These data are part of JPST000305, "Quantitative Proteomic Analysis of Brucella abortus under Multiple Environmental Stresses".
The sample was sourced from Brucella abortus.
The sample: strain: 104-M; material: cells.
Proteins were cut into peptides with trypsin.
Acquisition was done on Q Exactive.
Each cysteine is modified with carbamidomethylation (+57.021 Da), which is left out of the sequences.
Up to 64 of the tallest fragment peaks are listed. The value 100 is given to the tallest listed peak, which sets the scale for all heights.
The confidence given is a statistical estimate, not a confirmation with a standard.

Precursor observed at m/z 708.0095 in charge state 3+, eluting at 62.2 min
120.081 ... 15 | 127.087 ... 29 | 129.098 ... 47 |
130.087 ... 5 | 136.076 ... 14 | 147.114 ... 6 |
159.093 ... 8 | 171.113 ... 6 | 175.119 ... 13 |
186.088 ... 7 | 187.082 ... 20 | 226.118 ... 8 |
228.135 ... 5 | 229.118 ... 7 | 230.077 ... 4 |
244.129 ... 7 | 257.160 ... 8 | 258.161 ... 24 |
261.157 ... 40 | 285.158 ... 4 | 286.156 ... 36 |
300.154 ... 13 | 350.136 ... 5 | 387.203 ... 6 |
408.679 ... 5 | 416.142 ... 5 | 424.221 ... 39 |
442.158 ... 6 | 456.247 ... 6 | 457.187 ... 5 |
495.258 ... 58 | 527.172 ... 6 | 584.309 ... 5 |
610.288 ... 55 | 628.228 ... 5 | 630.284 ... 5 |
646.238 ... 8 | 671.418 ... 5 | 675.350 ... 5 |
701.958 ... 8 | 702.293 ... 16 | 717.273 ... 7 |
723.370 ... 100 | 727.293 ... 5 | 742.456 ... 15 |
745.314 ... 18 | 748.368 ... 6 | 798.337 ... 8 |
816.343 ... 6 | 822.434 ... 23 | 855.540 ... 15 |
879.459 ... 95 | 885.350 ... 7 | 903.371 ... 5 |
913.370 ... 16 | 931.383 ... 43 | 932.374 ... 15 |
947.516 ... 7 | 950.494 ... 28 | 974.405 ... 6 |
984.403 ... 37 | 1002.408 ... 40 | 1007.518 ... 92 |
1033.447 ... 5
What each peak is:
- 147.114: y1
- 261.157: y2
- 424.221: y3
- 495.258: y4
- 610.288: y5
- 723.370: y6
- 822.434: y7
- 879.459: y8
- 950.494: y9
- 1007.518: y10
- 286.156: b2
- 387.203: b3
- 630.284: b6
- 745.314: b7
- 816.343: b8
- 931.383: b9
- 1002.408: b10
- 130.087: y1-NH3
- 244.129: y2-NH3
- 798.337: b8-H2O
- 913.370: b9-H2O
- 984.403: b10-H2O
- 258.161: a2
- 171.113: internal LG
- 186.088: internal GAG
- 228.135: internal AGV
- 229.118: internal LD
- 230.077: internal GGD
- 285.158: internal GAGV
- 300.154: internal DAL
- 350.136: internal DAY
- 136.076: immonium Y
- 159.093: immonium W
Candidate peptides:
1. VWTEGGDADALGAGVLDAYNK, probability 0.99
Modified residues: none
Theoretical neutral mass: 2121.0015 Da
Bond coverage: 17 of 20
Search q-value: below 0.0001
From protein: Fumarate hydratase class I (fumB, Q57DG1)
Precursor neutral mass: 2121.007 Da
Order not shown by the fragments: V1-W2, E4-G6